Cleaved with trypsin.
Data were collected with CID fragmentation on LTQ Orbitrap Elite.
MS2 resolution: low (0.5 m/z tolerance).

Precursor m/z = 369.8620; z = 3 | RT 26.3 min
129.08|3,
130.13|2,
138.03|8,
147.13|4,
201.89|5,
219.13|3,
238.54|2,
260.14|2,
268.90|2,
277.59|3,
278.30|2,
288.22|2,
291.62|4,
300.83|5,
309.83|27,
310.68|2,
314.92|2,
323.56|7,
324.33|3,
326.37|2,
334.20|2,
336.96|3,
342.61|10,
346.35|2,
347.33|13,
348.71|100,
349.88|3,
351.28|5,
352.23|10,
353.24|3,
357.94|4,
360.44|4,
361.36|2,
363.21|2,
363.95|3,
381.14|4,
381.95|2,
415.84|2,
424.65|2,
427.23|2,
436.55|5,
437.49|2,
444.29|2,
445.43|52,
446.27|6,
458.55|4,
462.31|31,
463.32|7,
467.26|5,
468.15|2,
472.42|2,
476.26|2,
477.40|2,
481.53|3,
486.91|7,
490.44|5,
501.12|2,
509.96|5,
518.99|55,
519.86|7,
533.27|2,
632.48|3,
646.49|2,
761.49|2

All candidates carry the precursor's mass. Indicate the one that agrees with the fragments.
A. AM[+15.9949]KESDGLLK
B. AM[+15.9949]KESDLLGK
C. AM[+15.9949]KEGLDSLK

C. Matched fragment ions of the b and y series: 14 for A, 11 for B and 19 for C.

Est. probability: 99%
Explained peaks: 147.13 is y1 | 260.14 is y2 | 462.31 is y4 | 288.22 is y5++ | 632.48 is y6 | 445.43 is y8++ | 518.99 is y9++ | 219.13 is b2 | 347.33 is y3 or b3 | 463.32 is y4 M+1